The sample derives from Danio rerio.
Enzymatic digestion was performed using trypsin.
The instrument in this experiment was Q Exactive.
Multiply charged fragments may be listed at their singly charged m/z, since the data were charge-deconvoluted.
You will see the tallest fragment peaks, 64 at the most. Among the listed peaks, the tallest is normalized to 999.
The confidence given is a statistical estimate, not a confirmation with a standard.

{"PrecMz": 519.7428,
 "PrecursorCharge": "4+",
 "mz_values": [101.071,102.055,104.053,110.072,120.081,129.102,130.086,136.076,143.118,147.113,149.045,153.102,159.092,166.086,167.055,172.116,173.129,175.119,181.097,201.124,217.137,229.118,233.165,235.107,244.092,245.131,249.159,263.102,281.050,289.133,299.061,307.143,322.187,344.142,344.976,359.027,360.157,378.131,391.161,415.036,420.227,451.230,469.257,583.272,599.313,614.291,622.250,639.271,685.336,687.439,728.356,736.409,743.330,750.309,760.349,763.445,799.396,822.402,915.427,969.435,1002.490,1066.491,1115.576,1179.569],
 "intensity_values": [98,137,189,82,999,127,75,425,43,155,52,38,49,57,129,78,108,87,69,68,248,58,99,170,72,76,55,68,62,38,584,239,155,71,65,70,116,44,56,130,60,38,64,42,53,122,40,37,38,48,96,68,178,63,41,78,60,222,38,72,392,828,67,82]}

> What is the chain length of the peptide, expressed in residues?
16 residues in total.

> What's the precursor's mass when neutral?
Take the m/z, subtract 1.00728, multiply what remains by 4, and you get 2074.942 Da.

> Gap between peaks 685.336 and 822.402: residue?
Observed 137.066, residue mass 137.059, matched to histidine (H).

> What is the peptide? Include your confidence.
MLDFDQFLPM[+15.9949]HQHIC[+57.0215]K
P(correct): 99%

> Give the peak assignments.
| m/z | ion |
|---|---|
| 101.071 | immonium Q |
| 104.053 | immonium M |
| 110.072 | immonium H |
| 120.081 | immonium F |
| 129.102 | y1-H2O |
| 130.086 | y1-NH3 |
| 147.113 | y1 |
| 217.137 | a2 |
| 229.118 | y5^3 |
| 235.107 | int(DF-CO) |
| 244.092 | int(DQ) |
| 245.131 | b2 |
| 263.102 | int(DF) |
| 289.133 | y2-H2O |
| 307.143 | y2 |
| 360.157 | b3 |
| 378.131 | int(DFD) |
| 391.161 | int(FDQ) |
| 420.227 | y3 |
| 622.250 | b5 |
| 685.336 | y5 |
| 750.309 | b6 |
| 760.349 | b12^2 |
| 822.402 | y6 |
| 969.435 | y7 |
| 1002.490 | y8-CH4SO |
| 1066.491 | y8 |
| 1115.576 | y9-CH4SO |
| 1179.569 | y9 |

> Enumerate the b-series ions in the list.
b2, b3, b5, b6 and b12.

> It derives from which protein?
Atrial myosin light chain (myl13, Q7ZUB0), residues 99 to 114.

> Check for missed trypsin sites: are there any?
No site was missed.